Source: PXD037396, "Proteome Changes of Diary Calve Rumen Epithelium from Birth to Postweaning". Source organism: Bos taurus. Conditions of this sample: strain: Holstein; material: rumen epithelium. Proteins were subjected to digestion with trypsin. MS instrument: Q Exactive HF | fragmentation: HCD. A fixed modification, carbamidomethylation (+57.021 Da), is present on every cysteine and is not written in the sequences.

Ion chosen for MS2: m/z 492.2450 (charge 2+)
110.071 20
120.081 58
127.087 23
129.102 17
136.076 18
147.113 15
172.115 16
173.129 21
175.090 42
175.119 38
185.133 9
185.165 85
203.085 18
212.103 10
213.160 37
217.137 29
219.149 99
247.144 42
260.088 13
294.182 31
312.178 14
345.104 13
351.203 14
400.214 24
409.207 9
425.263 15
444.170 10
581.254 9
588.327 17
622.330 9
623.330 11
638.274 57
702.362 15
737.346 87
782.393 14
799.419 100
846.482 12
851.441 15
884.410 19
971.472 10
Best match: VFVGGDDFK
Match probability: 99%
Lower-ranked matches: nothing close
Modified residues: none
Precursor mass error: -0.6 ppm
Intensity explained: 41%
Bonds covered: 7 of 8
Neutral mass: 982.475 Da
Order taken from the database: G5-D6
Annotated peaks:
110.071 20 n/a
120.081 58 imm F
127.087 23 n/a
129.102 17 y1-H2O+
136.076 18 n/a
147.113 15 y1+
172.115 16 n/a
173.129 21 n/a
175.090 42 n/a
175.119 38 n/a
185.133 9 n/a
185.165 85 n/a
203.085 18 n/a
212.103 10 n/a
213.160 37 n/a
217.137 29 n/a
219.149 99 a2+
247.144 42 b2+
260.088 13 n/a
294.182 31 y2+
312.178 14 n/a
345.104 13 internal GGDD
351.203 14 n/a
400.214 24 n/a
409.207 9 y3+
425.263 15 n/a
444.170 10 n/a
581.254 9 y5+
588.327 17 n/a
622.330 9 n/a
623.330 11 n/a
638.274 57 y6+
702.362 15 n/a
737.346 87 y7+
782.393 14 n/a
799.419 100 n/a
846.482 12 n/a
851.441 15 n/a
884.410 19 y8+
971.472 10 n/a